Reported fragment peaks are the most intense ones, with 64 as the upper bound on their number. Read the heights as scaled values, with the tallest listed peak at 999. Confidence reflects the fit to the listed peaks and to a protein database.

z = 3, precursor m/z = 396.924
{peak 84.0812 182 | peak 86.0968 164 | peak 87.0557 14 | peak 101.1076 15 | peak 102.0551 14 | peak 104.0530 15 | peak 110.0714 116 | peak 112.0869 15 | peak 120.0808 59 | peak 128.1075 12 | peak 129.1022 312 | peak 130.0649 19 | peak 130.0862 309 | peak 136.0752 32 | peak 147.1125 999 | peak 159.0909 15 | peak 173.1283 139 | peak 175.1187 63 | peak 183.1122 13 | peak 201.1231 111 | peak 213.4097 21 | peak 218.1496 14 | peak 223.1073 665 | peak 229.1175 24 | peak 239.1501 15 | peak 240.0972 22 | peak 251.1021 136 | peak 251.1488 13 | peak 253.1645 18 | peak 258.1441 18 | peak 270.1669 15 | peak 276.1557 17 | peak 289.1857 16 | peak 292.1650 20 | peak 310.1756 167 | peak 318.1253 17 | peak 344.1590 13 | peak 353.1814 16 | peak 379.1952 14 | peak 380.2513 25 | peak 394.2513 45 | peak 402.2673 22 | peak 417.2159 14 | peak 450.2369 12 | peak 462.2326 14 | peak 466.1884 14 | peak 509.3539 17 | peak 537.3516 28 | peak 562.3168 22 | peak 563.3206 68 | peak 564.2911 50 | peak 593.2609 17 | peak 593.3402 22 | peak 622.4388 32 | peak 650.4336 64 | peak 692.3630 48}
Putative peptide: VRLPALHIAAK [0.99]
Mods: none
Formula: C55H97N17O12
Monoisotopic mass: 1187.7503 Da
Backbone bonds with an ion: 6 of 10
Species: Dreissena polymorpha
Measured neutral mass: 1187.750 Da
Labelled peaks: {"84.0812": "immonium K-NH3", "86.0968": "immonium L/I", "101.1076": "immonium K", "110.0714": "immonium H", "112.0869": "immonium R-NH3", "120.0808": "b2-NH3^2", "129.1022": "y1-H2O", "130.0862": "y1-NH3", "147.1125": "y1", "201.1231": "y2-NH3", "218.1496": "y2", "239.1501": "b2-NH3", "251.1488": "int(LH)", "270.1669": "y5^2", "289.1857": "y3", "394.2513": "b7^2", "402.2673": "y4", "509.3539": "a5", "537.3516": "b5", "622.4388": "a6", "650.4336": "b6"}

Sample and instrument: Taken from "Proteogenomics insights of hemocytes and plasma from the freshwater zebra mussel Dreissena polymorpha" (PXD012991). Source organism: Dreissena polymorpha. Enzyme: trypsin. Mass spectrometer used: Q Exactive.